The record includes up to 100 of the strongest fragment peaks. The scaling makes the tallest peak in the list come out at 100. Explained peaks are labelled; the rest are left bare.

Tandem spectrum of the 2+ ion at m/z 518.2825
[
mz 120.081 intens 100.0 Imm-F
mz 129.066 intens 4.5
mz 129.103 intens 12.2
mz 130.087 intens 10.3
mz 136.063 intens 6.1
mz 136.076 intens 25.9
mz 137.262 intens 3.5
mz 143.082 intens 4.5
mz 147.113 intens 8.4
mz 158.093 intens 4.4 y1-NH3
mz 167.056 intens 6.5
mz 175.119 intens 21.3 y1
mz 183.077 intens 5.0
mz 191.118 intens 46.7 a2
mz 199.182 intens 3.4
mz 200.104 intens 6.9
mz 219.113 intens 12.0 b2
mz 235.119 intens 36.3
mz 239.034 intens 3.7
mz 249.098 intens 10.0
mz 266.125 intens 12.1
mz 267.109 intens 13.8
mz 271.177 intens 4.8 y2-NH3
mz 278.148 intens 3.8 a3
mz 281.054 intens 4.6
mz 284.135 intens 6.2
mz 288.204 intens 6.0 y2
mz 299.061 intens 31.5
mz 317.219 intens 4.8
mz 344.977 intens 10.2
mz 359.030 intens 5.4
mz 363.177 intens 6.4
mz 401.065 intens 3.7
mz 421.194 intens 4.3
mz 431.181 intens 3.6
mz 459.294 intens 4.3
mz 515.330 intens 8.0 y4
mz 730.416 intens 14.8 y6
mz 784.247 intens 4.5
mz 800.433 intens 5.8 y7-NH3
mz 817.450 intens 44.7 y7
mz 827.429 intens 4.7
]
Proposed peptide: AFSSQNLLR
Posterior probability: 98%
Mods: none; Elemental formula: C45H74N14O14; Error: -0.4 ppm; Share of listed intensity explained: 50%; Bonds covered: 5 of 8; Neutral mass: 1034.550 Da; Residues whose order the peaks leave open: A1-F2, S4-Q5, N6-L7

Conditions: The study covers Lodderomyces parapsilosis and Planoprotostelium fungivorum. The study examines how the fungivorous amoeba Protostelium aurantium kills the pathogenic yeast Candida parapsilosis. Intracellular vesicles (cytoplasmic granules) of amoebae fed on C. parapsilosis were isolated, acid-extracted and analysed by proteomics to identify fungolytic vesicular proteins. Proteolysis was carried out with trypsin. MS used: Q Exactive HF.